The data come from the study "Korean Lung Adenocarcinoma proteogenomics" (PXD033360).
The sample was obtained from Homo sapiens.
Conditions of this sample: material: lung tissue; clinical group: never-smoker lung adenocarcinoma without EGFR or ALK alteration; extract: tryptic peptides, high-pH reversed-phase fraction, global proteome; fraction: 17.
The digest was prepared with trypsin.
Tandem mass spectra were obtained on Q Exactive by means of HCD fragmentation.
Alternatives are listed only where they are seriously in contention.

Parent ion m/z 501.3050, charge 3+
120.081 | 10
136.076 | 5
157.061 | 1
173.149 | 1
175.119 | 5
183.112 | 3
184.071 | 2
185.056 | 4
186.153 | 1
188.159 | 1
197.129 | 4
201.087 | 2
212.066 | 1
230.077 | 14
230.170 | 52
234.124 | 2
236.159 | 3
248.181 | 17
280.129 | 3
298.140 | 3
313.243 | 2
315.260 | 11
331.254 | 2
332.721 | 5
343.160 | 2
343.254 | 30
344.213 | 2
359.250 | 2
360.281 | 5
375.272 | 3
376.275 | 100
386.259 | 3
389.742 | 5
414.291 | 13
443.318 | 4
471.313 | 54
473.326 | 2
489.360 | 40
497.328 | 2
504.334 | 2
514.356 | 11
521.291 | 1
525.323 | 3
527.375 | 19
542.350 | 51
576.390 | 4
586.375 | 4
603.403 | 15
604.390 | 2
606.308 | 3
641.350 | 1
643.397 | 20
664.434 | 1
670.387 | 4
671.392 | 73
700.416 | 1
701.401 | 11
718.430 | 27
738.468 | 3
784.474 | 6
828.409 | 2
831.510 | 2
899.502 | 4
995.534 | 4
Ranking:
  [TMT6plex]-LQAEIDNIK[TMT6plex] (99%)
Modified residues: a TMT 6/10/11-plex tag on the N-terminus and a TMT 6/10/11-plex tag on K9 | Formula: C61[13C]8H118N14[15N]2O20 | Theoretical neutral mass: 1500.8917 Da | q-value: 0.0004 | From protein: Keratin, type II cytoskeletal 7 (KRT7, P08729) | Precursor neutral mass: 1500.893 Da
Fragment annotation: 201.087: int AE, 230.077: int DN, 230.170: cleaved tag, 315.260: a1, 343.160: int IDN, 343.254: b1, 359.250: y1-NH3, 376.275: y1, 443.318: a2, 471.313: b2, 489.360: y2, 514.356: a3, 525.323: b3-NH3, 542.350: b3, 586.375: y3-NH3, 603.403: y3, 643.397: a4, 671.392: b4, 700.416: y4-H2O, 701.401: y4-NH3, 718.430: y4, 784.474: b5, 831.510: y5, 899.502: b6, 995.534: b7-H2O